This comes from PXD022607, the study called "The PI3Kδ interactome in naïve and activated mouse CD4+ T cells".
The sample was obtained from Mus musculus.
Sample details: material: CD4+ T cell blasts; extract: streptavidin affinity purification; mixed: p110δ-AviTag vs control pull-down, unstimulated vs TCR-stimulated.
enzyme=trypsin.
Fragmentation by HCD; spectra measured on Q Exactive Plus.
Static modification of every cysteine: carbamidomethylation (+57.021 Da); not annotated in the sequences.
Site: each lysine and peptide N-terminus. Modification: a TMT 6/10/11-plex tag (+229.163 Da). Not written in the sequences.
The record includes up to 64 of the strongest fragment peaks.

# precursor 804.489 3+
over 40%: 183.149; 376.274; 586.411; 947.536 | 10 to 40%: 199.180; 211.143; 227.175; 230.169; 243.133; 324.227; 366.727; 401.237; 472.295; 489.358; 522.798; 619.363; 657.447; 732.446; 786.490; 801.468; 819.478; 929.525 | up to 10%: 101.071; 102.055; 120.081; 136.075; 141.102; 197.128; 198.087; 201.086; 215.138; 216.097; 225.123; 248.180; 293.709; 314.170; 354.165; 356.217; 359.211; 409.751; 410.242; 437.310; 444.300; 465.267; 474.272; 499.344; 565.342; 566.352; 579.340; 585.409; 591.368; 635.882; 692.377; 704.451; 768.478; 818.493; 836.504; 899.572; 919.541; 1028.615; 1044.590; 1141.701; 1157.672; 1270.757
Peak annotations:
ion	m/z
y(1)	376.27
y(2)	489.36
y(3)	586.41
y(3)^2+	293.71
y(4)	657.45
y(5)	786.49
y(6)	899.57
y(7)	1028.62
y(8)	1141.70
b(1)	359.21
b(2)	472.30
b(3)	619.36
b(4)	732.45
b(5)	819.48
b(6)	947.54
b(7)	1044.59
b(8)	1157.67
b(9)	1270.76
y(5)-H2O	768.48
b(5)-H2O	801.47
b(6)-H2O	929.53
a(2)	444.30
a(3)	591.37
a(4)	704.45
a(6)	919.54
int(PI-CO)	183.15
int(SQ-H2O)	198.09
int(IL-CO)	199.18
int(EA)	201.09
int(PI)	211.14
int(LE-CO)	215.14
int(SQ)	216.10
int(LE-H2O)	225.12
int(IL)	227.18
int(LE)	243.13
int(LEA)	314.17
int(PIL)	324.23
int(LLE)	356.22
int(PILL)	437.31
int(PILLE)	566.35
immonium Q	101.07
immonium E	102.06
immonium F	120.08
intact tag	230.17
Top candidate: EIFLSQPILLELEAPLK
Reliability: 0.99
PTMs: only the fixed ones
Molecular formula: C109[13C]8H193N21[15N]2O30
Monoisotopic mass: 2410.4493 Da
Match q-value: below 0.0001
Measured neutral mass: 2410.445 Da